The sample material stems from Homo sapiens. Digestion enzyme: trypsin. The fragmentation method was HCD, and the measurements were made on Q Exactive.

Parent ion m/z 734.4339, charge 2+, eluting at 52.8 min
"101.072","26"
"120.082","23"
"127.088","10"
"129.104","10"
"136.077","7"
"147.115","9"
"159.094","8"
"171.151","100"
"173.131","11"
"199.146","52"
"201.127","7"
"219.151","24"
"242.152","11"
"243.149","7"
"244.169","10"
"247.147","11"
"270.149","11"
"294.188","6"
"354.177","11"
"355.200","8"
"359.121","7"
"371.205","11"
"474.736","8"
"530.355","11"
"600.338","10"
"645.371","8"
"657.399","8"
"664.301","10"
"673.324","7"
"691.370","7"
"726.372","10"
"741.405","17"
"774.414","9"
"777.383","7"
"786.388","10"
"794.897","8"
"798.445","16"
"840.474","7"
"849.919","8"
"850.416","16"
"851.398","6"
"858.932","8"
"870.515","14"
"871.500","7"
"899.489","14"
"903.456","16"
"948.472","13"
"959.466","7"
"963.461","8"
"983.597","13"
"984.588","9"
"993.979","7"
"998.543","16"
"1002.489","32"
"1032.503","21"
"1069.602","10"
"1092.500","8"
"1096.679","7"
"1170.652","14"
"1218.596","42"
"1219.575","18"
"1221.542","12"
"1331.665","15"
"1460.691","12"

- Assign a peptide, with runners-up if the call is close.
  1) VVVTGITPTPLGEGK (99%)

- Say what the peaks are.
  129.104 y1-H2O, 147.115 y1, 171.151 a2, 199.146 b2, 600.338 y6, 798.445 y8, 899.489 y9, 1069.602 y11, 1170.652 y12